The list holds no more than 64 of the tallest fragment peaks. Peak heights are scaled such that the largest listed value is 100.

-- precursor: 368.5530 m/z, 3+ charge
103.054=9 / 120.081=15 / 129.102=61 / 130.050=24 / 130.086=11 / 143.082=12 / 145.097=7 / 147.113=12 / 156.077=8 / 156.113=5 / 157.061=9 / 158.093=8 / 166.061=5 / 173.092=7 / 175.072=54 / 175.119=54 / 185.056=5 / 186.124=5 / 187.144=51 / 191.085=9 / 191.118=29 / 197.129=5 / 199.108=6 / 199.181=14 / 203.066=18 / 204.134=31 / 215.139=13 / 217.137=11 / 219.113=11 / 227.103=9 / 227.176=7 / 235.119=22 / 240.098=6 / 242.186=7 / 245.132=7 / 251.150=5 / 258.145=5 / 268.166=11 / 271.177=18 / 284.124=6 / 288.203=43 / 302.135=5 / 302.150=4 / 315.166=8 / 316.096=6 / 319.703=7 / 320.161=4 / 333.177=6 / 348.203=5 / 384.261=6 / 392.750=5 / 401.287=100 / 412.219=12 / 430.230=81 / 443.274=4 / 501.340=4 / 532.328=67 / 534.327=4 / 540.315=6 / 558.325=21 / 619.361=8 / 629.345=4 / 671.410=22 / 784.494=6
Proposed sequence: FATLLKPEGK
ID confidence: 99%
Lower-ranked matches: none close
Modified residues: none
Formula: C52H86N12O14
Explained intensity: 34%
Bonds covered: 8 of 9
From protein: Chemotaxis protein methyltransferase CheR (SMUL_1051, A0AA86AM57)
Location: 241-250
Precursor neutral mass: 1102.637 Da
Order not fixed by the main ion series: F1-A2
Labelled peaks: Imm-F at 120.08, y(1)-H2O at 129.10, y(1)-NH3 at 130.09, y(1) at 147.11, y(2)-H2O at 186.12, a(2) at 191.12, y(2) at 204.13, b(2) at 219.11, int(PEG) at 284.12, b(3)-H2O at 302.15, y(3)-H2O at 315.17, b(3) at 320.16, y(3) at 333.18, y(7)^2+ at 392.75, y(4)-H2O at 412.22, y(4) at 430.23, y(8)^2+ at 443.27, y(5)-H2O at 540.32, y(5) at 558.33, y(6) at 671.41, y(7) at 784.49

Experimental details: Species in the dataset: Sulfurospirillum multivorans and Sulfurospirillum cavolei NBRC 109482. The sample: material: cells; extract: crude extract, short SDS gel cleanup. The peptides come from proteins digested with trypsin. Mass spectrometer Orbitrap Fusion, fragmentation HCD.